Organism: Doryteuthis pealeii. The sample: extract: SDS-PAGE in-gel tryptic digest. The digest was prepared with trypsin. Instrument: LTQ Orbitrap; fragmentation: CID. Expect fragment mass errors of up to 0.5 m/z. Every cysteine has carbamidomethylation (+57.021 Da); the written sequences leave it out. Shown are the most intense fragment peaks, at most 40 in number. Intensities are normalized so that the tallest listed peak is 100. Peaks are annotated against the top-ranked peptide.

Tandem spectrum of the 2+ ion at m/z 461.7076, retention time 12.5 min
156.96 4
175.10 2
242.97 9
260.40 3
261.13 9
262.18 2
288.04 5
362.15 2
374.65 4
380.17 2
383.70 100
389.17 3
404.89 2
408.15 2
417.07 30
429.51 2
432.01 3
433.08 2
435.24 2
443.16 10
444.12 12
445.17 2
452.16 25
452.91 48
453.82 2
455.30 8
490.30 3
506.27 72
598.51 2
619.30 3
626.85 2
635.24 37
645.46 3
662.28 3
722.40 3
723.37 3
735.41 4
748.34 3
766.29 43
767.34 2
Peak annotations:
ion	m/z
y1	175.10
y4	506.27
y5	635.24
y6	766.29
y6²⁺	383.70
b2	156.96
b3	288.04
b4	417.07
a4	389.17
precursor-H2O²⁺	452.91
y6+i	767.34
Proposed peptides:
1. GVMEPM[Oxidation]SR - confident
Mods: oxidation on M6; Formula: C36H63N11O13S2; Calculated monoisotopic mass: 921.4048 Da; Share of listed intensity explained: 72%; Bonds covered: 4 of 7; Order not shown by the fragments: G1-V2, P5-S7